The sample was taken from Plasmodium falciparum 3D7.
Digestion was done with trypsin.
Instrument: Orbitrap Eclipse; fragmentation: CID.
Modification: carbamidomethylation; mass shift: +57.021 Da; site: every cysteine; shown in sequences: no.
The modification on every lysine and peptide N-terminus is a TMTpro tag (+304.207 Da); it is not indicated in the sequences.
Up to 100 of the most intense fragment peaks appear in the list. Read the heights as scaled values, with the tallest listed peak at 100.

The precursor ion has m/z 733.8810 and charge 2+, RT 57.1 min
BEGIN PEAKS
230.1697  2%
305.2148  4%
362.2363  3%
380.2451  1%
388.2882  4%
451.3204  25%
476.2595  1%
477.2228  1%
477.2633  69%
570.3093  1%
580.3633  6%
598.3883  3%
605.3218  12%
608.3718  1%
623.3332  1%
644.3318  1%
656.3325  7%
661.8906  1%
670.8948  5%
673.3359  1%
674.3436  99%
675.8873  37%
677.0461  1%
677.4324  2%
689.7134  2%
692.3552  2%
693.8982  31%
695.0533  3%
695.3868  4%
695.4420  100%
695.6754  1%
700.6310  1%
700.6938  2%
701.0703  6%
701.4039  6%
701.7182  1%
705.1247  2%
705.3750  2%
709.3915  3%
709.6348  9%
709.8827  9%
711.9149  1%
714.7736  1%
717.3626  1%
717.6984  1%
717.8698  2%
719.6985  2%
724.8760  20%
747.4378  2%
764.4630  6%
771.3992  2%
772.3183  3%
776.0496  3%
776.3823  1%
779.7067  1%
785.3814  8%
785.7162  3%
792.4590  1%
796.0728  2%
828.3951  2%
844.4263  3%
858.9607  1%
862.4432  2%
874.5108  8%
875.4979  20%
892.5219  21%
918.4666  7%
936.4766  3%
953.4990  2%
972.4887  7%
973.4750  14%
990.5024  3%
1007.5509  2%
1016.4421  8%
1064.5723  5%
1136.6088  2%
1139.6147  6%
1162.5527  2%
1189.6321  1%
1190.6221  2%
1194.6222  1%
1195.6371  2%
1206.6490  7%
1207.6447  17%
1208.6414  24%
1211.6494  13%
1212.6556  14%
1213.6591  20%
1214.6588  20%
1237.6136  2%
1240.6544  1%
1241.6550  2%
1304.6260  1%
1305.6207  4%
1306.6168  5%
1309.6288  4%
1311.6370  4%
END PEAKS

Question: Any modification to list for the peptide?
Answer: Yes, specifically phosphorylation on S4.

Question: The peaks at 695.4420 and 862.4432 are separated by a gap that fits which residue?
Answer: Spacing 167.0012 -> serine (S) with phosphorylation, residue mass 166.9984.

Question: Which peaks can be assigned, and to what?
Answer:
mz,ion
451.32,y1 +K
598.39,y2 +F
695.44,y3 +P
862.44,y4 +S(ph)
990.50,y5 +Q
362.24,b1 +G
477.26,b2 +D
605.32,b3 +Q
772.32,b4 +S(ph)
1016.44,b6 +PF
677.43,y3-18
764.46,y4-98
844.43,y4-18
892.52,y5-98
972.49,y5-18
973.48,y5-17
1007.55,y6-98
674.34,b4-98
771.40,b5-98
918.47,b6-98
724.88,p-18^2
305.21,intact tag

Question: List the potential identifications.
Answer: GDQS(ph)PFK
Assignment confidence: confident

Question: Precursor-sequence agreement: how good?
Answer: That is an error of +0.8 ppm, since the calculated m/z is 733.8804.

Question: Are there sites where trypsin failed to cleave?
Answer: Count: 0.

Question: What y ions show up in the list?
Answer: y1, y2, y3, y4 and y5.